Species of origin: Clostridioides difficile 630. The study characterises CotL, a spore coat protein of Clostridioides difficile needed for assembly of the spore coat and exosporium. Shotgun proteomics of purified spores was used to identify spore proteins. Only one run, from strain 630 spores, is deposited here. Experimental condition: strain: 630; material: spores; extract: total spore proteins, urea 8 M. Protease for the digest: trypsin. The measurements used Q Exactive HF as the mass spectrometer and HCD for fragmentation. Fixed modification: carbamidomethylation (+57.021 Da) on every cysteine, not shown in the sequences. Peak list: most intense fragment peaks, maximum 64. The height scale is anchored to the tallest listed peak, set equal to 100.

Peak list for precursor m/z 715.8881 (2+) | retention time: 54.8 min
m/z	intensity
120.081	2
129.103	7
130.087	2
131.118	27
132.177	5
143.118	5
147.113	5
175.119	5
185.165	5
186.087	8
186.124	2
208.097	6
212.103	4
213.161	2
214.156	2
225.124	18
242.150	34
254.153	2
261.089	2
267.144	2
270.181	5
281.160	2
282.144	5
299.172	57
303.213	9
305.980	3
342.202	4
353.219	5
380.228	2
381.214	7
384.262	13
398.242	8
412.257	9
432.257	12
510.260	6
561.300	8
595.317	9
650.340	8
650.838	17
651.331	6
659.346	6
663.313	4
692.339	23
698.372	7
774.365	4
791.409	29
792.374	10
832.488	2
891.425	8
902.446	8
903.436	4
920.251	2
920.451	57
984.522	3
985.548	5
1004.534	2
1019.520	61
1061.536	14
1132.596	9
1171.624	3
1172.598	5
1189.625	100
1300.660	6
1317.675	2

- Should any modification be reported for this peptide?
  The answer is no.

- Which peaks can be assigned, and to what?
  y1 (147.11), y2 (303.21), y3 (432.26), y4 (561.30), y5 (692.34), y6 (791.41), y7 (920.45), y8 (1019.52), y8^2 (510.26), y9 (1132.60), y10 (1189.63), y10^2 (595.32), y11 (1317.68), y11^2 (659.35), b2 (242.15), b3 (299.17), b4 (412.26), y1-18 (129.10), y1-17 (130.09), y7-18 (902.45), y10-18 (1171.62), y10-17 (1172.60), y11-17 (1300.66), y11-18^2 (650.34), y11-17^2 (650.84), b2-17 (225.12), b3-18 (281.16), b3-17 (282.14), a2 (214.16), a4 (384.26), internal LV-28 (185.17), internal QG (186.09), internal LV (213.16), internal ME (261.09), internal GLV (270.18), internal LVE (342.20), internal QGLV (398.24)

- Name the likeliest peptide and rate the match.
  IQGLVEVMEERK
Assignment confidence: 0.99
Lower-ranked matches: none

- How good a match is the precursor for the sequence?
  m/z (calc) = 715.8872; error = +1.2 ppm.

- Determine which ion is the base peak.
  m/z 1189.625 corresponds to y10, i.e. the last 10 residues (GLVEVMEERK), charge 1+.

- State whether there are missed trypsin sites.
  1, after R11.